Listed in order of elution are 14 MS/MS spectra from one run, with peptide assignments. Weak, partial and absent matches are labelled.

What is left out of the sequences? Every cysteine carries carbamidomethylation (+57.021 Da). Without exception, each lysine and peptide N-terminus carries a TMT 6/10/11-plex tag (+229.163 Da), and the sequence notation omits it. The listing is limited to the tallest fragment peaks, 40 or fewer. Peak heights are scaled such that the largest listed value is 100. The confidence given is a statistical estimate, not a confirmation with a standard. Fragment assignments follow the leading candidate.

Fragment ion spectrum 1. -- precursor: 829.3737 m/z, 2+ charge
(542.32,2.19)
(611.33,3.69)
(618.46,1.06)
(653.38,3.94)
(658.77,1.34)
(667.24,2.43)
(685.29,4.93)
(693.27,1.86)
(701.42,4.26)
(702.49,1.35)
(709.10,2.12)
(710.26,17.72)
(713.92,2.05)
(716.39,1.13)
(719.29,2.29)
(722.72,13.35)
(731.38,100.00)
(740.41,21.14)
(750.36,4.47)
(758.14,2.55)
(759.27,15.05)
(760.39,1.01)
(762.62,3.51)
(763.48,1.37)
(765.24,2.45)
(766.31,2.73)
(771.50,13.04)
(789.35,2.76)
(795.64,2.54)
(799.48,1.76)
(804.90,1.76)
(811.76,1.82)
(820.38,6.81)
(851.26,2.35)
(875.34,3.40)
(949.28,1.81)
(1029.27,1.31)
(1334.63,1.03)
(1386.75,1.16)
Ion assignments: y5 at 685.29 | b2 +RR at 542.32 | y5-H2O at 667.24 | y7-H3PO4 at 851.26 | b3-H3PO4 at 611.33 | b4-NH3 at 789.35 | b5-H3PO4 at 875.34 | prec-H2O++ at 820.38
Best candidate: RRS(+79.97)PS(+79.97)PYYSR
Certainty: 45%
Alternative assignments: RRS(+79.97)PSPYYS(+79.97)R (40%)
Precursor neutral mass: 1656.733 Da

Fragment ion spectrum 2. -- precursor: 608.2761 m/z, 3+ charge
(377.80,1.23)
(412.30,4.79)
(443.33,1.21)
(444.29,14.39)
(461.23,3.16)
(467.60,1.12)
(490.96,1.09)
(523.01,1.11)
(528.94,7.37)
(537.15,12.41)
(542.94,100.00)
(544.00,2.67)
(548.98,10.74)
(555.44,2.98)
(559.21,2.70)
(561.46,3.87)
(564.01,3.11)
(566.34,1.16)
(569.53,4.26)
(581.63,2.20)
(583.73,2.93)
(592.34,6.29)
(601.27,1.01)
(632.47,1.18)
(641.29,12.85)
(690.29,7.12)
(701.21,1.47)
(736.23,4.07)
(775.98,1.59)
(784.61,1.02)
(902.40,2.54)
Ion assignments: y4 at 555.44 | y7 +PSY at 902.40 | y11++ at 690.29 | b2 +VD at 444.29 | y4-H2O at 537.15 | y11-H3PO4++ at 641.29 | b6-H3PO4++ at 412.30
Best candidate: VDGPRS(+79.97)PSYGRS(+79.97)R
Certainty: 50%
Alternative assignments: VDGPRS(+79.97)PS(+79.97)YGRSR (30%); VDGPRS(+79.97)PSY(+79.97)GRSR (15%)
Precursor neutral mass: 1821.806 Da

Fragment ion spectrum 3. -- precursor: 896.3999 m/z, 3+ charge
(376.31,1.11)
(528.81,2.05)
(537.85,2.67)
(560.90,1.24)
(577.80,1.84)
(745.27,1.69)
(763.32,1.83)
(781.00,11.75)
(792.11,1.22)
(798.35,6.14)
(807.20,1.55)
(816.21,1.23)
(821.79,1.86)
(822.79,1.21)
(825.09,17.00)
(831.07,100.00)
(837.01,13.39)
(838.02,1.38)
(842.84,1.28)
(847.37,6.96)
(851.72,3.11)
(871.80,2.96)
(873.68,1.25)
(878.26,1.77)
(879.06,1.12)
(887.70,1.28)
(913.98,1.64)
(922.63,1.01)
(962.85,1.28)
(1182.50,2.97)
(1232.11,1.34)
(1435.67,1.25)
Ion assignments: y11++ at 825.09 | y10-H3PO4 at 1435.67 | b5-H3PO4++ at 528.81 | b8-H2O++ at 781.00
Best candidate: KRS(+79.97)EDES(+79.97)ETEDEEEK
Certainty: 50%
Alternative assignments: KRS(+79.97)EDESET(+79.97)EDEEEK (35%); KRSEDES(+79.97)ET(+79.97)EDEEEK (10%)
Precursor neutral mass: 2686.178 Da

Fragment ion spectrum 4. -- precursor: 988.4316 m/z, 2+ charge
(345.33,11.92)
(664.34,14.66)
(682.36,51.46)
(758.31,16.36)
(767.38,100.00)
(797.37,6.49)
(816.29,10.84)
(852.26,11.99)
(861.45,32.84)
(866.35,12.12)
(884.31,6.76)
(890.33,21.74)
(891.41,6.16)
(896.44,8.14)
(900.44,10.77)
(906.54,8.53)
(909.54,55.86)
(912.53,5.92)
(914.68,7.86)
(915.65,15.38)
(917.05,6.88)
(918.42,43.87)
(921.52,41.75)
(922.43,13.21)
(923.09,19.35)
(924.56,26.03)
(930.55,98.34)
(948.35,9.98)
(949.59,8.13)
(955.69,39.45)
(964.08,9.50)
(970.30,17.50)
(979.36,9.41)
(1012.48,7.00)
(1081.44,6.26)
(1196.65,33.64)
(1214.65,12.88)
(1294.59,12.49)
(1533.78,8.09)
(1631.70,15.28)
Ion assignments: y6 at 682.36 | y7 +D at 797.37 | y8 +S at 884.31 | y11 +SSR at 1214.65 | y14 +SYS(+79.97) at 1631.70 | y14++ at 816.29 | b1 +D at 345.33 | b9 at 1294.59 | y14-H3PO4 at 1533.78 | y14-H3PO4++ at 767.38 | b4-H3PO4 at 664.34 | b6-H2O at 918.42 | b8-H3PO4 at 1081.44 | b9-H3PO4 at 1196.65 | prec-H2O++ at 979.36
Best candidate: DSYS(+79.97)SSRSDLYSSGR
Certainty: 70%
Alternative assignments: DS(+79.97)YSSSRSDLYSSGR (20%)
Precursor neutral mass: 1974.849 Da

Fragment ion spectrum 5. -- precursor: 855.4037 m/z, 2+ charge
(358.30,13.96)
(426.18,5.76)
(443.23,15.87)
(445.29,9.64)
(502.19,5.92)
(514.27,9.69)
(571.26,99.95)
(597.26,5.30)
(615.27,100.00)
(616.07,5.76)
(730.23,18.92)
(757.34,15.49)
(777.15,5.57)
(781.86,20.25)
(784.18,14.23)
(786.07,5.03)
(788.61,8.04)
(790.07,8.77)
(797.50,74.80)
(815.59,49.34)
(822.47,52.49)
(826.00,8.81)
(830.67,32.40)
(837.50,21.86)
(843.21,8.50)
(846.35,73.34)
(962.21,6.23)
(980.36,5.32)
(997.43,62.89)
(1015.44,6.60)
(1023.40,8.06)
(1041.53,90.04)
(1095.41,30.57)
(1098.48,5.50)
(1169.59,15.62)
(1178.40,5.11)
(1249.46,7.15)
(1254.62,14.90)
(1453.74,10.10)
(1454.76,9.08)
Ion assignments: y4 at 443.23 | y5 +A at 514.27 | y6 +T at 615.27 | y7 +D at 730.23 | y10 +PTL at 1041.53 | b1 +Q at 358.30 | b2 +S at 445.29 | b3 +G at 502.19 | b7 at 980.36 | b8 +D at 1095.41 | y4-NH3 at 426.18 | y6-H2O at 597.26 | y13-H3PO4 at 1254.62 | b4-H3PO4 at 571.26 | b8-H3PO4 at 997.43 | b9-H3PO4 at 1098.48 | b9-H2O at 1178.40 | b10-H3PO4 at 1169.59 | b10-H2O at 1249.46 | prec-H2O++ at 846.35
Best candidate: QSGS(+79.97)PTLDTAPNGR
Certainty: 99%
Alternative assignments: none in contention
Backbone bonds with an ion: 8 of 13 | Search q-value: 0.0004 | Precursor neutral mass: 1708.793 Da

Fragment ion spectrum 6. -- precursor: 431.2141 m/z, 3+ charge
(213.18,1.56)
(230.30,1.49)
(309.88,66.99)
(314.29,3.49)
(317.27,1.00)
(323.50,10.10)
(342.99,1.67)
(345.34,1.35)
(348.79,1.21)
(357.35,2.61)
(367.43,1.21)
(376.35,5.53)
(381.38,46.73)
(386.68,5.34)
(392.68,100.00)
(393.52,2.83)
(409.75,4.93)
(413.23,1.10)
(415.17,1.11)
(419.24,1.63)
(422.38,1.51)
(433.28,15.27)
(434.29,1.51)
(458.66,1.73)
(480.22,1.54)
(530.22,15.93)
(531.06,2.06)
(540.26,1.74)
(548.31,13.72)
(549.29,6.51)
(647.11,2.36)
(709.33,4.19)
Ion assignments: y1 +K at 376.35 | y2 +G at 433.28 | y3 +D at 548.31 | b3 +SYS(+79.97) at 647.11 | y3-H2O at 530.22 | y4-H2O++ at 314.29 | b5-H3PO4++ at 381.38 | b6-H3PO4++ at 409.75 | y4++ or b4-H3PO4++ at 323.50 | y2 isotope at 434.29 | y3-H2O isotope at 531.06
Best candidate: SYS(+79.97)PDGK
Certainty: 99%
Alternative assignments: none in contention
Backbone bonds with an ion: 4 of 6 | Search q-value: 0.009 | Precursor neutral mass: 1290.620 Da

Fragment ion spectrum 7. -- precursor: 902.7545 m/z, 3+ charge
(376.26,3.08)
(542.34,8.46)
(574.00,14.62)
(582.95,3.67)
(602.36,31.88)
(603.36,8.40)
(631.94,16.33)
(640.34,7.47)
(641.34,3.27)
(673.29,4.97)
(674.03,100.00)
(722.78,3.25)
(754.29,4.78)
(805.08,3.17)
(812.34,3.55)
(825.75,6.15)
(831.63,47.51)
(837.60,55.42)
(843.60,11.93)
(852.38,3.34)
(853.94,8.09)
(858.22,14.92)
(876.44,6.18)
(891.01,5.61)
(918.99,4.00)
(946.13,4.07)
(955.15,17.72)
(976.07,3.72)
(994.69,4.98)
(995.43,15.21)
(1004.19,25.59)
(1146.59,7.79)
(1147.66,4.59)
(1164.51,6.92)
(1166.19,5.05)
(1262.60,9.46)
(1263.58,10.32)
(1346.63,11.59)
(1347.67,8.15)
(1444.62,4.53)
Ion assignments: y1 +K at 376.26 | y3 +PE at 602.36 | y9 at 1262.60 | y9++ at 631.94 | y12++ +PPS(+79.97) at 812.34 | b4 at 640.34 | b8++ at 542.34 | b11 +PPS(+79.97) at 1444.62 | b19++ at 1166.19 | y9-H3PO4 at 1164.51 | y9-H3PO4++ at 582.95 | b11-H3PO4 at 1346.63 | b11-H3PO4++ at 674.03 | b17-H3PO4++ at 1004.19 | y3 isotope at 603.36 | b4 isotope at 641.34 | b11-H3PO4 isotope at 1347.67
Best candidate: GHTDTEGRPPS(+79.97)PPPTST(+79.97)PEK
Certainty: 75%
Alternative assignments: GHTDTEGRPPS(+79.97)PPPTS(+79.97)TPEK (10%)
Precursor neutral mass: 2705.242 Da

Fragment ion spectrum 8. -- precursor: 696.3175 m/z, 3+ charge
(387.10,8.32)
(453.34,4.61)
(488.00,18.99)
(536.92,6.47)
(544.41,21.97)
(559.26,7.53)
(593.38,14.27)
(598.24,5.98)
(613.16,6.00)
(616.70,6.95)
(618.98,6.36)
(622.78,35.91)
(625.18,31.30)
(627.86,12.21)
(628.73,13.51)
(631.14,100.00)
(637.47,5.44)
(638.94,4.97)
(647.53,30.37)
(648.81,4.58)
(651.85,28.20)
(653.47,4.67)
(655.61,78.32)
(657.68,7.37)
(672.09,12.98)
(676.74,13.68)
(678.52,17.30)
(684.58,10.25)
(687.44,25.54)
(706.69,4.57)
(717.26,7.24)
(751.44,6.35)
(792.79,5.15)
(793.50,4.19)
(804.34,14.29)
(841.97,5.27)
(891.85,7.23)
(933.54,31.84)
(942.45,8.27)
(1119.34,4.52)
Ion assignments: y3 +PDR at 387.10 | y5 +AT at 559.26 | y7 +SA at 717.26 | y8 +S at 804.34 | b7-H3PO4++ at 453.34 | b8-H3PO4++ at 536.92 | b9-H3PO4++ at 593.38 | b10-H2O++ at 676.74 | b13-H3PO4++ at 751.44 | b14-H2O++ at 841.97
Best candidate: T(+79.97)PVASTHS(+79.97)ISSAATPDR
Certainty: 40%
Alternative assignments: TPVAS(+79.97)THS(+79.97)ISSAATPDR (25%); TPVAST(+79.97)HS(+79.97)ISSAATPDR (15%); T(+79.97)PVAS(+79.97)THSISSAATPDR (5%)
Precursor neutral mass: 2085.931 Da

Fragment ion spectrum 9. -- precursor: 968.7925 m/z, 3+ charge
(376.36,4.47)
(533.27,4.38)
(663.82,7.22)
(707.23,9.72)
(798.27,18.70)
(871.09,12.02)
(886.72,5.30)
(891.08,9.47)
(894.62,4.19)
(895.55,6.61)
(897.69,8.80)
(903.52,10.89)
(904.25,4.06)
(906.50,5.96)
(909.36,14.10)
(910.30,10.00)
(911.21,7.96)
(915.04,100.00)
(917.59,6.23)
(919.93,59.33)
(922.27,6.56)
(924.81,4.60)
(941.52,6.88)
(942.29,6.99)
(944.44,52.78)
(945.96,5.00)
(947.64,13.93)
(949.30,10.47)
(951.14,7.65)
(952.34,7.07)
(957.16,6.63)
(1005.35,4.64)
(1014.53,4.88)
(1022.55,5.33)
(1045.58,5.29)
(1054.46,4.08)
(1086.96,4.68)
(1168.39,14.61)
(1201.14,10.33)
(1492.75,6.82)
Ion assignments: y5 at 533.27 | y8 +PPA at 798.27 | y14 at 1492.75 | y23++ at 1168.39 | b12++ at 707.23 | y9-NH3 at 909.36 | y19-H3PO4++ at 945.96 | b16-H3PO4++ at 897.69 | y9-NH3 isotope at 910.30
Best candidate: DQPDGSSLSPAQS(+79.97)PSQSQPPAASSLR
Certainty: 30%
Alternative assignments: DQPDGSSLSPAQSPSQS(+79.97)QPPAASSLR (25%); DQPDGSSLS(+79.97)PAQSPSQSQPPAASSLR (20%); DQPDGSSLSPAQSPS(+79.97)QSQPPAASSLR (5%)
Precursor neutral mass: 2903.356 Da

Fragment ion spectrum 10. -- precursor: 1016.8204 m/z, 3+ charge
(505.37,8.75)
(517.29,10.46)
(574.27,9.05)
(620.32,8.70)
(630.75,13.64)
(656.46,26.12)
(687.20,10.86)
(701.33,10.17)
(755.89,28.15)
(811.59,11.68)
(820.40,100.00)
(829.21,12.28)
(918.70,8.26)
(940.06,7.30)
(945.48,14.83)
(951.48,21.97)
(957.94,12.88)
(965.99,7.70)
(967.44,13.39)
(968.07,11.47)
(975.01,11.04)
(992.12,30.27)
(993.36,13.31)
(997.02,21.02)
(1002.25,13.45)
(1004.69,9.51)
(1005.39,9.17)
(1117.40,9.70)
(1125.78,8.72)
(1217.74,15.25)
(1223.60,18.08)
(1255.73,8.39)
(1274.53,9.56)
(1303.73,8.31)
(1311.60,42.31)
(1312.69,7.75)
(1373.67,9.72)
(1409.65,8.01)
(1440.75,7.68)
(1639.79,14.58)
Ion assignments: y2 +EK at 505.37 | y3 +D at 620.32 | y10 at 1409.65 | y14++ at 951.48 | b3 +TGE at 517.29 | b5 +PS at 701.33 | b9++ at 574.27 | b10++ +I at 630.75 | b11 +L at 1373.67 | b11++ at 687.20 | b12++ +H at 755.89 | b13 +E at 1639.79 | b13++ at 820.40 | b16++ +PPD at 975.01 | y10-H3PO4 at 1311.60 | y10-H3PO4++ at 656.46 | y11-H3PO4 at 1440.75 | b13-H2O++ at 811.59 | b16-H2O++ at 965.99 | b21-H3PO4++ at 1223.60 | y18-H3PO4++ or y17++ at 1125.78 | y20-H3PO4++ or y19++ at 1217.74
Best candidate: TGEPSPPHDILHEPPDVVS(+79.97)DDEK
Certainty: 99%
Alternative assignments: none in contention
Backbone bonds with an ion: 10 of 22 | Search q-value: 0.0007 | Precursor neutral mass: 3047.439 Da

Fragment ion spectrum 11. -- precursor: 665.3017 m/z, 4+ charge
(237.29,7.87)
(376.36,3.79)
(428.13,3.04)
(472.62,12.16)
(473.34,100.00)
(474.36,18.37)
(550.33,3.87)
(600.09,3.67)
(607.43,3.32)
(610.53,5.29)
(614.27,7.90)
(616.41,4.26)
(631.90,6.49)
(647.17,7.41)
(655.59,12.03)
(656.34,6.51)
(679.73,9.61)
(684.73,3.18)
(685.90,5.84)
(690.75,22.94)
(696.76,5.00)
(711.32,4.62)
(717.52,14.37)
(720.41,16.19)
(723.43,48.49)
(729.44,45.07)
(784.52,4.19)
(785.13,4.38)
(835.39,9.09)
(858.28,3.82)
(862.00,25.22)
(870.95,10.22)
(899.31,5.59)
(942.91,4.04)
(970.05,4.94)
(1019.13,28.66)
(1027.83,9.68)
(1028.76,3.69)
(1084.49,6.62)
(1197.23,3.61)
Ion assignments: y1 +K at 376.36 | y2 +P at 473.34 | y2++ at 237.29 | y10++ at 610.53 | b7 at 1197.23 | b10++ +LEE at 785.13 | b11++ +T at 835.39 | b12++ +A at 870.95 | b13++ +G at 899.31 | b14++ +S at 942.91 | b9-H2O++ at 711.32 | b12-H2O++ at 862.00 | b16-H2O++ at 1027.83 | b17-H2O++ at 1084.49 | y4-H2O or b8++ at 655.59 | b9++ or a4 at 720.41 | y2 isotope at 474.36
Best candidate: EELM(+15.99)S(+79.97)S(+79.97)DLEETAGSTSIPK
Certainty: 90%
Alternative assignments: none in contention
Backbone bonds with an ion: 9 of 18 | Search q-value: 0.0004 | Precursor neutral mass: 2657.178 Da

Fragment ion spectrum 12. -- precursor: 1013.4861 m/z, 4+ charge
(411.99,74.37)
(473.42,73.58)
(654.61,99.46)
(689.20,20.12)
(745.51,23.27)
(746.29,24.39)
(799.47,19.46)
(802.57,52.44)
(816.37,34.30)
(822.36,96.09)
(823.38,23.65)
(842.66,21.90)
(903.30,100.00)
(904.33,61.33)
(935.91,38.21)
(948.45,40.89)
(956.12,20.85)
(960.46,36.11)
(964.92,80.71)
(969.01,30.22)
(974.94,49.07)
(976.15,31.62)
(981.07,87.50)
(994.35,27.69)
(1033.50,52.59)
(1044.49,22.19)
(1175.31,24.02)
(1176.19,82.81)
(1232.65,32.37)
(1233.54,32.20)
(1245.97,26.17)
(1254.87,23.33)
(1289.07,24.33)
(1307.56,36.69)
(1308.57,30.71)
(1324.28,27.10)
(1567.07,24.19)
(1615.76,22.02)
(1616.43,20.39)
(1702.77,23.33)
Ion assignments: y2 +PK at 473.42 | y5 +PAT(+79.97) at 822.36 | y5++ at 411.99 | y10 at 1307.56 | y20++ at 1175.31 | y21++ +N at 1232.65 | y22++ +L at 1289.07 | b5 at 816.37 | b6 +S at 903.30 | b16++ at 994.35 | b5-NH3 at 799.47 | b12-H3PO4++ at 745.51 | y10++ or y3 at 654.61 | y5 isotope at 823.38 | b6 isotope at 904.33
Best candidate: SQEELSPS(+79.97)PPLLNPSTPQSTESQPTTGEPAT(+79.97)PK
Certainty: 70%
Alternative assignments: SQEELS(+79.97)PSPPLLNPSTPQSTESQPTTGEPAT(+79.97)PK (10%)
Precursor neutral mass: 4049.915 Da

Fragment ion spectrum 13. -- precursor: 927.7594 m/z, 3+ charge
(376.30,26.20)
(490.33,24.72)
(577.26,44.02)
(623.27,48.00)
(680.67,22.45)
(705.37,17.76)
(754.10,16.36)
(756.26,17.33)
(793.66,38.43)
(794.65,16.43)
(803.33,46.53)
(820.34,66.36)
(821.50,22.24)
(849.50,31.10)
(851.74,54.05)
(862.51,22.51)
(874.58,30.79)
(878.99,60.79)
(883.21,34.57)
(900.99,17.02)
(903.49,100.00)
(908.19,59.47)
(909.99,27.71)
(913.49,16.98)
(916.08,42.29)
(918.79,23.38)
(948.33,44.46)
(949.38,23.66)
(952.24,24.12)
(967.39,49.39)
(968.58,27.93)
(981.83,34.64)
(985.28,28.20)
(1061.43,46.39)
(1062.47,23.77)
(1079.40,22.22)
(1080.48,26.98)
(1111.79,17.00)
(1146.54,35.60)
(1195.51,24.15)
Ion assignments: y2 +NK at 490.33 | y3 +S at 577.26 | y4 +Q at 705.37 | y5 +D at 820.34 | y6 +F at 967.39 | y7 +L at 1080.48 | y8 +D at 1195.51 | b3 +S(+79.97)PE at 623.27 | b6 +PEV at 948.33 | b7 +L at 1061.43 | b11++ at 793.66 | b12++ +D at 851.74 | b13++ +L at 908.19 | b14++ +F at 981.83 | b17++ +DQS at 1146.54 | y5-NH3 at 803.33 | b10-H3PO4++ at 680.67 | y1 or b5-H3PO4++ at 376.30 | y5 isotope at 821.50 | y6 isotope at 968.58
Best candidate: S(+79.97)PEPEVLST(+79.97)QEDLFDQSNK
Certainty: 50%
Alternative assignments: S(+79.97)PEPEVLS(+79.97)TQEDLFDQSNK (45%)
Precursor neutral mass: 2780.256 Da

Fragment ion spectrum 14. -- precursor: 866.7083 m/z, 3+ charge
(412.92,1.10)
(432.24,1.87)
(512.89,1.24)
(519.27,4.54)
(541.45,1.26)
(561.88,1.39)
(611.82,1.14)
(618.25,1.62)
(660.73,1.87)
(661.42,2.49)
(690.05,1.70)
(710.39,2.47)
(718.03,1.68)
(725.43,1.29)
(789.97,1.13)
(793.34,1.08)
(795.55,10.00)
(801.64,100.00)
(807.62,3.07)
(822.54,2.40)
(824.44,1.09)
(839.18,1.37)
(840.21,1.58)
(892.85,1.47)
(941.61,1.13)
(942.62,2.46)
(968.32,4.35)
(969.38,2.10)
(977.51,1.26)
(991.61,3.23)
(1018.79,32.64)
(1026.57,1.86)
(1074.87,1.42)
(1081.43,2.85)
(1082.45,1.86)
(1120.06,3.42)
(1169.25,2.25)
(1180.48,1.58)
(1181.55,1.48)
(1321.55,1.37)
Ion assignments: y5 at 519.27 | b6 at 968.32 | b7 +I at 1081.43 | b18++ at 1169.25 | b15-H3PO4++ at 991.61 | b18-H3PO4++ at 1120.06 | b6 isotope at 969.38 | b7 isotope at 1082.45
Best candidate: ESYTEEIVS(+79.97)EAES(+79.97)HVSGISR
Certainty: 90%
Alternative assignments: none in contention
Backbone bonds with an ion: 4 of 19 | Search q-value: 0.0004 | Precursor neutral mass: 2597.103 Da

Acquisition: Sample origin: Homo sapiens. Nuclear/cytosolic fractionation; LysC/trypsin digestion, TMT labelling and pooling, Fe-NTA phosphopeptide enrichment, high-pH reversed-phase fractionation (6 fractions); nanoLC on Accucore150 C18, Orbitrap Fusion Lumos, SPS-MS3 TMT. Conditions of this sample: strain: HEK293T; material: cells; extract: phosphopeptide enrichment (Fe-NTA); fraction: 3. For digestion, trypsin was used. Instrument: Orbitrap Fusion Lumos; fragmentation: CID. Fragments were measured at unit resolution, so match them within 0.5 m/z.